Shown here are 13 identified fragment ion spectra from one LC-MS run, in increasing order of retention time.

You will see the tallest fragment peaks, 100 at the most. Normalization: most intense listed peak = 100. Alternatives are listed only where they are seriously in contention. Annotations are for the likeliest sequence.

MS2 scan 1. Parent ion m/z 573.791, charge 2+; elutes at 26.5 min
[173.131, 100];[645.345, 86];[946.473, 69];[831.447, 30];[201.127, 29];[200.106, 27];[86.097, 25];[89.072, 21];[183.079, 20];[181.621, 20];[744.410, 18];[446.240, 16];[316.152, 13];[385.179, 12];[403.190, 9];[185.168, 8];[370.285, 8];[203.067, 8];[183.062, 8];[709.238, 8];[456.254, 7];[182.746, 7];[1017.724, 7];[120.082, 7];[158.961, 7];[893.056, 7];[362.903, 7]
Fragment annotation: y_4 446.240; y_6 645.345; y_7 744.410; y_8 831.447; y_9 946.473; b_2 201.127; b_3 316.152; b_4 403.190; b_4-H2O 385.179; a_2 173.131; internal AQ 200.106; internal DS 203.067; imm L/I 86.097
Best hit: SIDSVAQSPSR
Probability: 85%
Cleavages seen: 5 of 10

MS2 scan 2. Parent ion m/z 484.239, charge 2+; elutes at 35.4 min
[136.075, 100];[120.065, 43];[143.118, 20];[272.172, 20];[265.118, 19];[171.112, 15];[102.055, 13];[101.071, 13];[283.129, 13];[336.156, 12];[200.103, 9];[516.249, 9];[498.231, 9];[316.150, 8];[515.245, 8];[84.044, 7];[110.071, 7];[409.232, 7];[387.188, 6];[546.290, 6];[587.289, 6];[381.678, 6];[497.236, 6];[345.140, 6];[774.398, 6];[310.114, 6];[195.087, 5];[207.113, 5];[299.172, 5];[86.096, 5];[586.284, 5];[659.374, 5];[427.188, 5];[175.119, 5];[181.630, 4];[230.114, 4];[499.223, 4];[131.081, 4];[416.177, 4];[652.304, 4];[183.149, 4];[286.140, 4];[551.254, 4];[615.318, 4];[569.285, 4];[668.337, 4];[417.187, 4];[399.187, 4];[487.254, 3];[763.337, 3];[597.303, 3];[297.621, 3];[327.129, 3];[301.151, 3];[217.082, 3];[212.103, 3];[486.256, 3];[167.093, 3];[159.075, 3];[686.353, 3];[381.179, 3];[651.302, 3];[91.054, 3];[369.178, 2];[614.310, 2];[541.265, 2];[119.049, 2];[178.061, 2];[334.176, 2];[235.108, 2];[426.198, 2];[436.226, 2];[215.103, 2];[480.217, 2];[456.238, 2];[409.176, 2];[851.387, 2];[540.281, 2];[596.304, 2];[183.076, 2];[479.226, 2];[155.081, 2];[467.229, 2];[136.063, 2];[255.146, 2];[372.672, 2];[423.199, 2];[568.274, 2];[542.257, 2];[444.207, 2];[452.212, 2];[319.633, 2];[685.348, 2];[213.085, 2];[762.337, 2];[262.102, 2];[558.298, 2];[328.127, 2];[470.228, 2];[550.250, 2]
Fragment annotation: y_1 120.065; y_2 283.129; b_2 171.112; b_3 299.172; b_5 515.245; b_6 614.310; b_7 685.348; y_1-H2O 102.055; y_2-H2O 265.118; y_3-H2O 336.156; y_5-H2O 550.250; y_6-H2O 651.302; y_8-NH3 851.387; b_5-H2O 497.236; b_6-H2O 596.304; b_7-NH3 668.337; a_2 143.118; a_5 487.254; internal AQ 200.103; internal AY-CO 207.113; internal QT-H2O 212.103; internal DV 215.103; internal TD 217.082; internal QT 230.114; internal AY 235.108; internal DVA 286.140; internal AQT 301.151; internal TDV 316.150; internal QTD-H2O 327.129; internal VAY 334.176; internal QTD 345.140; internal TDVA 387.188; internal AQTD 416.177; internal QTDV 444.207; imm Q-NH3 84.044; imm Q 101.071; imm Y 136.075
Best hit: VAQTDVAYT
Probability: 99%
Cleavages seen: 6 of 8

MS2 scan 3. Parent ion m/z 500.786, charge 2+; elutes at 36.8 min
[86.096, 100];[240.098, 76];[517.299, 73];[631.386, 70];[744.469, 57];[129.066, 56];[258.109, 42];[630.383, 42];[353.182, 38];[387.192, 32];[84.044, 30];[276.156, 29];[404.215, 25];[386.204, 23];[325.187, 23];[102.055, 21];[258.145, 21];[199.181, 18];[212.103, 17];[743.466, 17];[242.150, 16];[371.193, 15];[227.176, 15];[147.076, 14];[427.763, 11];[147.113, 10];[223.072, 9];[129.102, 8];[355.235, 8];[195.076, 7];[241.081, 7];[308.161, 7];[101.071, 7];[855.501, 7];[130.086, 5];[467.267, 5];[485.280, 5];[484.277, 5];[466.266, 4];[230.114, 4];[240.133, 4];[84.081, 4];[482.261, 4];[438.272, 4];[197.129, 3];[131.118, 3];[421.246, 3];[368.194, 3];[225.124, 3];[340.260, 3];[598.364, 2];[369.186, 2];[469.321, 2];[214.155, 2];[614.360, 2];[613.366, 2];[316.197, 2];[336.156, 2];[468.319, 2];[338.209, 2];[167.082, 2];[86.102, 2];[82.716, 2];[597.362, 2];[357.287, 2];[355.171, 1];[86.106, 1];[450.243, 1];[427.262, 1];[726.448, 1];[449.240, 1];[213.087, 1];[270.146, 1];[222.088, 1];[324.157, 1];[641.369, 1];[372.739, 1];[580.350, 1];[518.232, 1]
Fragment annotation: y_1 147.113; y_2 276.156; y_3 404.215; y_4 517.299; y_5 630.383; y_6 743.466; b_2 258.109; b_3 371.193; b_4 484.277; b_5 597.362; y_1-H2O 129.102; y_1-NH3 130.086; y_2-H2O 258.145; y_3-H2O 386.204; y_3-NH3 387.192; y_7-H2O++ 427.262; b_2-H2O 240.098; b_2-NH3 241.081; b_3-H2O 353.182; b_4-H2O 466.266; a_1 102.055; a_2 230.114; internal II-CO 199.181; internal QI-CO 214.155; internal II 227.176; internal QI 242.150; internal IIL 340.260; internal QII 355.235; internal QIIL 468.319; imm E-H2O 84.044; imm K-NH3 84.081; imm L/I 86.096; imm Q 101.071
Best hit: EQIILQEK
Probability: 99%
Cleavages seen: 6 of 7
Protein: DEAD-box ATP-dependent RNA helicase 35 (RH35, Q9LU46)
Species: Arabidopsis thaliana

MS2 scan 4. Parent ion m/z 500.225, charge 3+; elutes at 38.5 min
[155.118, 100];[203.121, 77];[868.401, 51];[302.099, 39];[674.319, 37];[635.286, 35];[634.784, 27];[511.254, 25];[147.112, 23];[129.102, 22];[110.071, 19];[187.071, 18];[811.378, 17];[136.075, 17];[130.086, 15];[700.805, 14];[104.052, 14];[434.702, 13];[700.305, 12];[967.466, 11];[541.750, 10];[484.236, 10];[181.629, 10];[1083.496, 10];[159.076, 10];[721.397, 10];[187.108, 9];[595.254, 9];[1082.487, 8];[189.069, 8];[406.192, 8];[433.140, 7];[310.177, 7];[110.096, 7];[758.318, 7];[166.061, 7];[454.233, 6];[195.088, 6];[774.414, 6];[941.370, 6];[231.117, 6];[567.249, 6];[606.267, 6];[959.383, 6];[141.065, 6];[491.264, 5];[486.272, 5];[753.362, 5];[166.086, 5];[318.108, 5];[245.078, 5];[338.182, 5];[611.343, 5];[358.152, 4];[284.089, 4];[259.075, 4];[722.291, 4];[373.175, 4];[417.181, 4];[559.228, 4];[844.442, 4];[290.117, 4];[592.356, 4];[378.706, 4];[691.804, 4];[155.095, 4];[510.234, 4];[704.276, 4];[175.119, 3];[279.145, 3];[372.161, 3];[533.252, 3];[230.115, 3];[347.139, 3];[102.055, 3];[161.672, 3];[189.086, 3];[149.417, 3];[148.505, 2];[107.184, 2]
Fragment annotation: y_1 147.112; y_2 310.177; y_4 454.233; y_5 511.254; y_6 674.319; y_7 811.378; y_7++ 406.192; y_8 868.401; y_8++ 434.702; y_9 967.466; y_9++ 484.236; y_10 1082.487; y_10++ 541.750; y_11++ 606.267; y_12++ 634.784; y_13++ 700.305; b_2 231.117; b_4 417.181; b_12++ 595.254; y_1-H2O 129.102; y_1-NH3 130.086; a_2 203.121; internal GE-CO 159.076; internal GE 187.071; internal MG 189.069; internal GH 195.088; internal ED 245.078; internal GED-H2O 284.089; internal GED 302.099; internal GHY 358.152; internal MGED 433.140; imm E 102.055; imm M 104.052; imm H 110.071; imm Y 136.075; y_12++ isotope 635.286; y_13++ isotope 700.805; y_10 isotope 1083.496
Best hit: VMGEDVGHYGGSYK
Probability: 99%
Cleavages seen: 12 of 13

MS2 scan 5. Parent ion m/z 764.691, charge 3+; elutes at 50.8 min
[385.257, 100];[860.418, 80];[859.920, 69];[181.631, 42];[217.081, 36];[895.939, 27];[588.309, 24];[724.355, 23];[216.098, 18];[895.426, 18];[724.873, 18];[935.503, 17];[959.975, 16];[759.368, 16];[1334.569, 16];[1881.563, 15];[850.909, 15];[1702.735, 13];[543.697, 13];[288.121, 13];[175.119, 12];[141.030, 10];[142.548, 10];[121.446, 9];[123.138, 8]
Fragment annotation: y_1 175.119; y_3 385.257; y_9 935.503; y_13++ 724.355; y_16++ 859.920; y_17++ 895.426; b_2 217.081; b_3 288.121; y_14-NH3++ 759.368; y_16-H2O++ 850.909; internal ASG 216.098; y_16++ isotope 860.418
Best hit: TDASGAAPSSPYDHGAGHIDPLR
Probability: 90%
Cleavages seen: 8 of 22

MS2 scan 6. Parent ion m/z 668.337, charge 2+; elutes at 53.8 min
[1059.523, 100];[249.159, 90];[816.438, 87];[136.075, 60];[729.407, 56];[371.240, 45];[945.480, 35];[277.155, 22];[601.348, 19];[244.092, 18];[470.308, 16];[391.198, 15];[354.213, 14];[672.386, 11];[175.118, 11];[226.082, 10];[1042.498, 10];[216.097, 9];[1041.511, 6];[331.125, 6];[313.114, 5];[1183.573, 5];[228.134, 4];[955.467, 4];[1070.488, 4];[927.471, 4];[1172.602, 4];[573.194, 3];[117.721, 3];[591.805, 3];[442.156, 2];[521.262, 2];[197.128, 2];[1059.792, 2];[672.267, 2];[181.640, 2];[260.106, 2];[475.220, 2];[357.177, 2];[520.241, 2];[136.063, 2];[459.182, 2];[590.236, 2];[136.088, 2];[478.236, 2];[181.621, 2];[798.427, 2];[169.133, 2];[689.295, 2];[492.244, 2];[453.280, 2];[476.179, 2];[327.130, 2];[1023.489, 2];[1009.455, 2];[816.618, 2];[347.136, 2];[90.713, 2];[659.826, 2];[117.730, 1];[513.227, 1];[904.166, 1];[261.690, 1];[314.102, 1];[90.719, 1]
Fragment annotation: y_1 175.118; y_3 371.240; y_4 470.308; y_5 601.348; y_6 672.386; y_7 729.407; y_8 816.438; y_9 945.480; y_10 1059.523; y_11 1172.602; b_2 277.155; b_3 391.198; b_4 520.241; y_3-NH3 354.213; y_4-NH3 453.280; y_8-H2O 798.427; y_9-H2O 927.471; y_10-H2O 1041.511; y_10-NH3 1042.498; y_10-H2O++ 521.262; a_2 249.159; a_4 492.244; p-NH3++ 659.826; internal VP-CO 169.133; internal VP 197.128; internal SGA 216.097; internal NE-H2O 226.082; internal IN 228.134; internal NE 244.092; internal GAM 260.106; internal NES-H2O 313.114; internal NES 331.125; internal SGAM 347.136; internal INE 357.177; imm Y 136.075
Best hit: YINESGAMVPVR
Probability: 99%
Cleavages seen: 10 of 11
Protein: S-adenosylmethionine synthase 4 (METK4, Q9LUT2)
Species: Arabidopsis thaliana

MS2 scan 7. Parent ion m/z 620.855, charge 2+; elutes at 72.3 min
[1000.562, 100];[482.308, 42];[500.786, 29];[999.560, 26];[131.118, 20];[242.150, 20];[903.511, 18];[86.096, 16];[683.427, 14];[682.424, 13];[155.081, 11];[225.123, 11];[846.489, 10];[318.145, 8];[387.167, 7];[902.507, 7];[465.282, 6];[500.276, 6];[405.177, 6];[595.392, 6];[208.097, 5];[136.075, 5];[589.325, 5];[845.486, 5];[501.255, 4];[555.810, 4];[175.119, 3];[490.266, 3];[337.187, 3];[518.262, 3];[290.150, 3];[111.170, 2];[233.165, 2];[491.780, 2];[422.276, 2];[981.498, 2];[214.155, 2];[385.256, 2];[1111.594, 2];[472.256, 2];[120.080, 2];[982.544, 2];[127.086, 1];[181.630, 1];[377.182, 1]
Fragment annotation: y_1 175.119; y_3 385.256; y_4 482.308; y_5 595.392; y_6 682.424; y_7 845.486; y_8 902.507; y_9 999.560; b_2 242.150; y_4-NH3 465.282; y_9-NH3 982.544; b_2-NH3 225.123; a_2 214.155; internal PGY 318.145; internal PGYS 405.177; internal PGYSI 518.262; imm L/I 86.096; imm Y 136.075
Best hit: LQPGYSIPPLR
Probability: 99%
Cleavages seen: 8 of 10

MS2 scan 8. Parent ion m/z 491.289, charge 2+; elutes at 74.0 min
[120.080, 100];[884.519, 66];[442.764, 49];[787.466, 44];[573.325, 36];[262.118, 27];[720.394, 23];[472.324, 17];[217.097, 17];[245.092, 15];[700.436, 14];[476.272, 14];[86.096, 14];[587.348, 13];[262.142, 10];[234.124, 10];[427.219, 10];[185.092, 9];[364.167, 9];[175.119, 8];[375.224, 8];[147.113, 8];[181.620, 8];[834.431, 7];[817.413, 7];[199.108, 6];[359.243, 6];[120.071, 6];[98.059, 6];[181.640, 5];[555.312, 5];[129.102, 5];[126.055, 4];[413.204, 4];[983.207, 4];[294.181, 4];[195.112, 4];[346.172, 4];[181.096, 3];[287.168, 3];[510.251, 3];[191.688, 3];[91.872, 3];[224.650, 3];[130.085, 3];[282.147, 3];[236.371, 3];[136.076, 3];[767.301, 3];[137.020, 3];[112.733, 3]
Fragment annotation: y_1 175.119; y_3 359.243; y_4 472.324; y_5 587.348; y_5++ 294.181; y_6 700.436; y_7 787.466; y_8 884.519; y_8++ 442.764; b_2 195.112; b_3 282.147; b_5 510.251; internal PSLD 413.204; imm L/I 86.096
Best hit: PPSLDLLAR
Probability: 99%
Cleavages seen: 7 of 8

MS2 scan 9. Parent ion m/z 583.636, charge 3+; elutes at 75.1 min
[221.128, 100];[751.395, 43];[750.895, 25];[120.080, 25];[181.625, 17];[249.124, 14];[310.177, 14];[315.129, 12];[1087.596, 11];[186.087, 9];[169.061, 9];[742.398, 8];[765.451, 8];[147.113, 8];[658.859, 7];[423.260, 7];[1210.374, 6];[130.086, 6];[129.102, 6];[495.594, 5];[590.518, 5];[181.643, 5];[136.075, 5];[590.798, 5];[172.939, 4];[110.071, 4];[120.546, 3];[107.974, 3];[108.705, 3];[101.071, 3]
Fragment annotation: y_1 147.113; y_2 310.177; y_3 423.260; y_6 765.451; y_9 1087.596; y_13++ 750.895; b_2 249.124; y_1-H2O 129.102; y_1-NH3 130.086; b_11-H2O++ 590.798; a_2 221.128; internal GQ 186.087; internal GQE 315.129; imm Q 101.071; imm H 110.071; imm F 120.080; imm Y 136.075; y_13++ isotope 751.395
Best hit: TFGQEVANHTLQLYK
Probability: 90%
Cleavages seen: 6 of 14

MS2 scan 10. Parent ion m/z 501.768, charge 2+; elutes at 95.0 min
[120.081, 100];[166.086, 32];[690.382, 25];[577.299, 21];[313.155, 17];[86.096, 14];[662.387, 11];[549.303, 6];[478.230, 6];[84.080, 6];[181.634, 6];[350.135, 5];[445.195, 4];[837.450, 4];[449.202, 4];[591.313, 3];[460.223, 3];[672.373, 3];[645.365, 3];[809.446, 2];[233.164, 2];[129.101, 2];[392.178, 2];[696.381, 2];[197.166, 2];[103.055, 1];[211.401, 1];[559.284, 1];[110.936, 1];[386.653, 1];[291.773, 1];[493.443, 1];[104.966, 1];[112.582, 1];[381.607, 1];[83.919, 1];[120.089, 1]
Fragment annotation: y_1 166.086; y_2 313.155; b_4 478.230; b_5 577.299; b_6 690.382; b_7 837.450; b_4-H2O 460.223; b_5-H2O 559.284; b_6-H2O 672.373; a_5 549.303; a_6 662.387; internal GYE 350.135; internal YEV 392.178; internal GYEV 449.202; imm K-NH3 84.080; imm L/I 86.096; imm F 120.081
Best hit: KGYEVIFF
Probability: 95%
Cleavages seen: 4 of 7

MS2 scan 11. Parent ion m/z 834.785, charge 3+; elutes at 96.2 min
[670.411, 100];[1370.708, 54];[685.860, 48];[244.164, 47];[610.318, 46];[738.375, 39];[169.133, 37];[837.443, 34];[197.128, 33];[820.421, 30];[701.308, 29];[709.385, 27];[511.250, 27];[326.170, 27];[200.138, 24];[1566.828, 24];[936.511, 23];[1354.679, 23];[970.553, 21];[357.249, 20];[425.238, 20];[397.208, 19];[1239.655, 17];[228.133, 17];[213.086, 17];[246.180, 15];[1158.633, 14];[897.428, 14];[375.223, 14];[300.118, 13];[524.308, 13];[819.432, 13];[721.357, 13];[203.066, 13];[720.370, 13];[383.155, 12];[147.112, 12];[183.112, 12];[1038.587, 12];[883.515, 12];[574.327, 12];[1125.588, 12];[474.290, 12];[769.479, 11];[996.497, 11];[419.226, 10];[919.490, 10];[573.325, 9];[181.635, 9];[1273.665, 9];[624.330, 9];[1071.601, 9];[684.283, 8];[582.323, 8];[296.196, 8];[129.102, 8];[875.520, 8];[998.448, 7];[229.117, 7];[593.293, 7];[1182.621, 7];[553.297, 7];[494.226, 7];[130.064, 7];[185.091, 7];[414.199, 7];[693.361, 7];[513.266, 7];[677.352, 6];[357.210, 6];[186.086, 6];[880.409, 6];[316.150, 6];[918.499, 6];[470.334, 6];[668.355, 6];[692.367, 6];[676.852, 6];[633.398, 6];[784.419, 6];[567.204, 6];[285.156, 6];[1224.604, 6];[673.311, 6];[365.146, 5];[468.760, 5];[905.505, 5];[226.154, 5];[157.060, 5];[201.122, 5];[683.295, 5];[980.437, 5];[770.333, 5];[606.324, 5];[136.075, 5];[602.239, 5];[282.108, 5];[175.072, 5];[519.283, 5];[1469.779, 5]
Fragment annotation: y_1 147.112; y_2 246.180; y_3 375.223; y_4 474.290; y_6 670.411; y_7 769.479; y_8 883.515; y_9 970.553; y_10 1071.601; y_11 1158.633; y_12 1273.665; y_13 1370.708; y_13++ 685.860; y_14 1469.779; y_15 1566.828; b_2 228.133; b_5 553.297; b_6 624.330; b_7 738.375; b_8 837.443; b_9 936.511; y_1-H2O 129.102; y_3-H2O 357.210; y_13-H2O++ 676.852; y_13-NH3++ 677.352; b_6-H2O 606.324; b_7-H2O 720.370; b_8-H2O 819.432; b_8-NH3 820.421; b_9-H2O 918.499; b_9-NH3 919.490; a_2 200.138; internal VP-CO 169.133; internal DS-CO 175.072; internal PD-CO 185.091; internal AN 186.086; internal VP 197.128; internal VE-CO 201.122; internal DS 203.066; internal PD 213.086; internal VE 229.117; internal PDS-H2O 282.108; internal ANV 285.156; internal VPV 296.196; internal PDS 300.118; internal PVE 326.170; internal PVEA 397.208; internal VEAN 414.199; internal VPVE 425.238; internal PVEAN 511.250; internal PVVEV 524.308; internal PDSTSN 602.239; internal PVEANV 610.318
Best hit: QVPVEANVVPVPDSTSNVPVVEVK
Probability: 99%
Cleavages seen: 19 of 23

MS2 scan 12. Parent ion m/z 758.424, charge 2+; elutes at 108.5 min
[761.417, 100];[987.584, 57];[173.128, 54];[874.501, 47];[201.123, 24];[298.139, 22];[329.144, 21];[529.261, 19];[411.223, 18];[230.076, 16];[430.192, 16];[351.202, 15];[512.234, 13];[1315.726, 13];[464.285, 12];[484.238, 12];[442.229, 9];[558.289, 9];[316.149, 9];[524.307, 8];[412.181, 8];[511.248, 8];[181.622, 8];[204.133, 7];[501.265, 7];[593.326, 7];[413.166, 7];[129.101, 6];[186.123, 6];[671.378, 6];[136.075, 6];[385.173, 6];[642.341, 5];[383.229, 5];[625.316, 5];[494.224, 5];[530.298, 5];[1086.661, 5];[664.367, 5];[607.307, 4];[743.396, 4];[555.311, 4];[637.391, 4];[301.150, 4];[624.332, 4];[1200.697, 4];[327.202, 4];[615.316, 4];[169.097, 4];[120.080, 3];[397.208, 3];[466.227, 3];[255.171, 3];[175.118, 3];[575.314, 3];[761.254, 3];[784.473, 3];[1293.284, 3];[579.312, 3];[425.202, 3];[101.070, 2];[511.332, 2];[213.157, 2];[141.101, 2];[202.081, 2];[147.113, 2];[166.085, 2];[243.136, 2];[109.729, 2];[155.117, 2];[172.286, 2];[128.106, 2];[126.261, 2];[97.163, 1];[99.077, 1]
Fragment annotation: y_1 147.113; y_2 204.133; y_3 351.202; y_4 464.285; y_5 593.326; y_6 664.367; y_7 761.417; y_8 874.501; y_9 987.584; y_10 1086.661; y_11 1200.697; y_12 1315.726; b_2 201.123; b_3 316.149; b_4 430.192; b_5 529.261; b_6 642.341; y_1-H2O 129.101; y_2-H2O 186.123; y_5-H2O 575.314; b_3-H2O 298.139; b_4-H2O 412.181; b_4-NH3 413.166; b_5-H2O 511.248; b_5-NH3 512.234; b_6-H2O 624.332; b_6-NH3 625.316; a_2 173.128; a_5 501.265; internal PA-CO 141.101; internal PA 169.097; internal DN-CO 202.081; internal VL 213.157; internal DN 230.076; internal NVL 327.202; internal VDN 329.144; internal LPAE 411.223; internal DNVL 442.229; internal PAELF 558.289; internal PAELFG 615.316; imm F 120.080
Best hit: TVDNVLLPAELFGK
Probability: 99%
Cleavages seen: 12 of 13

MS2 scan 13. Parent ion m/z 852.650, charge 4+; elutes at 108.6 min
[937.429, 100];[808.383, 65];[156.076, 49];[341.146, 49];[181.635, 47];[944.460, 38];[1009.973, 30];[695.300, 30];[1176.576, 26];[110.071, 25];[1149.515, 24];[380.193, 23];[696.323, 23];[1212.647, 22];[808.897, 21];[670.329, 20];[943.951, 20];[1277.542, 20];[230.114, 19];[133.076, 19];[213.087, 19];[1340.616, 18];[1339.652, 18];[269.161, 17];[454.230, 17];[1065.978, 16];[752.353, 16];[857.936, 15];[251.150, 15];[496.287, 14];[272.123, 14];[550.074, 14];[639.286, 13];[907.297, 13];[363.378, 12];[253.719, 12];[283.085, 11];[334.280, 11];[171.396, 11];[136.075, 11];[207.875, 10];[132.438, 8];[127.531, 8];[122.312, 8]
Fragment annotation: y_1 156.076; y_2 269.161; y_4 496.287; y_11 1176.576; y_12 1339.652; y_12++ 670.329; y_15++ 857.936; y_17++ 943.951; b_2 251.150; b_3 380.193; b_6 695.300; b_7 808.383; b_8 937.429; b_10 1149.515; b_11++ 639.286; b_13-H2O++ 752.353; internal PD 213.087; internal GDV 272.123; internal PDQ 341.146; internal PDQL 454.230; imm H 110.071; imm Y 136.075; y_17++ isotope 944.460
Best hit: IHEEEGIEPDQLMGDVLYYGDNHSAVVQLH
Probability: 90%
Cleavages seen: 14 of 29

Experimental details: In terms of species, the sample is from Arabidopsis thaliana. The sample: genotype: DCS2 overexpression (YFP tag); treatment: immunoprecipitation bait DCS2 (YFP tag). Digestion: trypsin. Instrument = Orbitrap Fusion; fragmentation = HCD.